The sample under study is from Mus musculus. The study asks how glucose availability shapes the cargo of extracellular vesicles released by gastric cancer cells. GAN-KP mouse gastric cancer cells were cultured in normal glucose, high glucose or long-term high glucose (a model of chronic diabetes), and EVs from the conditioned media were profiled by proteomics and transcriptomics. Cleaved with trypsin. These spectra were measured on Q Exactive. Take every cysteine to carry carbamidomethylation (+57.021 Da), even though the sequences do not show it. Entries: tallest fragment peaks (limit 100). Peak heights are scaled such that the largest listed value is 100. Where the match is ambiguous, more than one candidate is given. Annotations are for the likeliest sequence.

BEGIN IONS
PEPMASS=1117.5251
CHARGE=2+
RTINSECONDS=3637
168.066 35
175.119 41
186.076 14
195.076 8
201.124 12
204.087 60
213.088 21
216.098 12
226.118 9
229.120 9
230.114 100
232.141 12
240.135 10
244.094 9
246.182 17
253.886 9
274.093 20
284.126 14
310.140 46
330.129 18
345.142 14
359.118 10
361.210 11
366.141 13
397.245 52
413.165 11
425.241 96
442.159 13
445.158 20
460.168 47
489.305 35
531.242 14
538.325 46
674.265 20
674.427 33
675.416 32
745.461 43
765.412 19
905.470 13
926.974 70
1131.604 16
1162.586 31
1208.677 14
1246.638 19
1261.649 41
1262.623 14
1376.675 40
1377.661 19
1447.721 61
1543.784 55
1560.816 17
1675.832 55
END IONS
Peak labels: y2 +VK at 246.182 | y3 +D at 361.210 | y4 +K at 489.305 | y6 +FE at 765.412 | y9 +AYY at 1162.586 | y10 +V at 1261.649 | y11 +D at 1376.675 | y12 +A at 1447.721 | y13 +I at 1560.816 | y14 +D at 1675.832 | b2 +TQ at 230.114 | b3 +D at 345.142 | b4 +D at 460.168 | b6 +VD at 674.265 | y13-NH3 at 1543.784 | b2-NH3 at 213.088 | b4-H2O at 442.159 | DI-CO internal at 201.124 | QD-CO internal at 216.098 | DI internal at 229.120 | QD internal at 244.094 | DDV internal at 330.129 | QDD internal at 359.118 | DDVD internal at 445.158
Call: TQDDVDIADVAYYFEKDVK, probability 99%
Formula: C100H148N22O36
Precursor mass error: -3.1 ppm
Bonds covered: 13 of 18
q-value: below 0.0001
Measured neutral mass: 2233.036 Da
Order not shown by the fragments: T1-Q2, A11-Y13, F14-E15, V18-K19